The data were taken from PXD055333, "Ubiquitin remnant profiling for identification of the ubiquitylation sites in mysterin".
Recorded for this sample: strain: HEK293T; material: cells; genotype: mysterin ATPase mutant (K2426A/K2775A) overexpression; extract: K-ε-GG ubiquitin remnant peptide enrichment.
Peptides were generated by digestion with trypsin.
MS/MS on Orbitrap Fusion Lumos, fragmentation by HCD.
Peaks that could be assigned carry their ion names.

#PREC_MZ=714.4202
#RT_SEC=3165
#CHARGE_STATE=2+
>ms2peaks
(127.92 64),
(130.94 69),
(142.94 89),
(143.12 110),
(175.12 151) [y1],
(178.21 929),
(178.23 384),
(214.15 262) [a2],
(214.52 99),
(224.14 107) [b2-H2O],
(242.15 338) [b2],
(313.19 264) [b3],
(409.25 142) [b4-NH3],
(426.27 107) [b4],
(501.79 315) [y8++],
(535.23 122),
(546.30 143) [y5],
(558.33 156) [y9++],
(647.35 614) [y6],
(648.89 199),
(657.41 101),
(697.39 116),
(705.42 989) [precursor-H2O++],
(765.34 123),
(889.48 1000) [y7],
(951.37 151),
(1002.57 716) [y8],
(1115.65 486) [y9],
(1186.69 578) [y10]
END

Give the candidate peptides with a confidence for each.
QLALLK[GG]TNSAVR - 99%

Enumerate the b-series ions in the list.
b2, b3 and b4.

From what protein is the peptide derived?
Eukaryotic translation initiation factor 3 subunit I (EIF3I, Q13347), residues 86 to 97.

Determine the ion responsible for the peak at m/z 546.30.
The peak at m/z 546.30 comes from y5, that is, the last 5 residues (NSAVR), charge 1+.

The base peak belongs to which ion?
m/z 889.48 is assigned as y7, that is, the last 7 residues (KTNSAVR), charge 1+.